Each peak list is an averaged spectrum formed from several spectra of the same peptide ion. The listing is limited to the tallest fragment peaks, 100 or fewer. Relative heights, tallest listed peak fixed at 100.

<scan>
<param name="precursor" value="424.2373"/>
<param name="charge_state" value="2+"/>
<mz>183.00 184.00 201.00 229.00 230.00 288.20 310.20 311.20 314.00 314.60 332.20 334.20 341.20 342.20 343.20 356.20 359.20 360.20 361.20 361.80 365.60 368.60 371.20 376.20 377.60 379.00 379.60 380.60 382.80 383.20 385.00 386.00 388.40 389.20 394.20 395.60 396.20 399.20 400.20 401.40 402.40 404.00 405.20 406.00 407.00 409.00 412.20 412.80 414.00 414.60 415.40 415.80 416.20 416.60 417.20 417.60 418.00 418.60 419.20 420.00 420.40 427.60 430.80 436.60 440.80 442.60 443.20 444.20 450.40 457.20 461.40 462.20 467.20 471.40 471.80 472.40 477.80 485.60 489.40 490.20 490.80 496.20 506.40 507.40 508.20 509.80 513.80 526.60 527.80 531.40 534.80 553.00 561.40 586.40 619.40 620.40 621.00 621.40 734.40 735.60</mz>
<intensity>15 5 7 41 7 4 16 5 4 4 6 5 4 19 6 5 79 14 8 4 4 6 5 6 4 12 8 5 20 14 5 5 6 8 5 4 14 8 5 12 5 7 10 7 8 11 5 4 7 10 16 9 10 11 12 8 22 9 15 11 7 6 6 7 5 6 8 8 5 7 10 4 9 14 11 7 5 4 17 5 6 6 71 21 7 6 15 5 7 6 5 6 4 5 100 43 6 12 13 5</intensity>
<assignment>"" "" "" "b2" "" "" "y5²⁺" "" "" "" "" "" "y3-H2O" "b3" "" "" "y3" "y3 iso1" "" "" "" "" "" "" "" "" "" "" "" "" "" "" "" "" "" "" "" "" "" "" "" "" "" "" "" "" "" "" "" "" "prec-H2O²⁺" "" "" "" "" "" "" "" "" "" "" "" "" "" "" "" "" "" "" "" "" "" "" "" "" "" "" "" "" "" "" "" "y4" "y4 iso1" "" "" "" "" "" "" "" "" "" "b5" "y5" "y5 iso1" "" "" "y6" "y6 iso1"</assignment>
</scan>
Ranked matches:
1. IDIFPSR, probability 0.95
PTMs: none
Molecular formula: C39H62N10O11
Calculated monoisotopic mass: 846.4600 Da
Intensity explained: 40%
Backbone bonds with an ion: 5 of 6
Order taken from the database: S6-R7

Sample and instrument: The sample is from Danio rerio. These are CID spectra. Fragment m/z values are accurate only to about 0.5.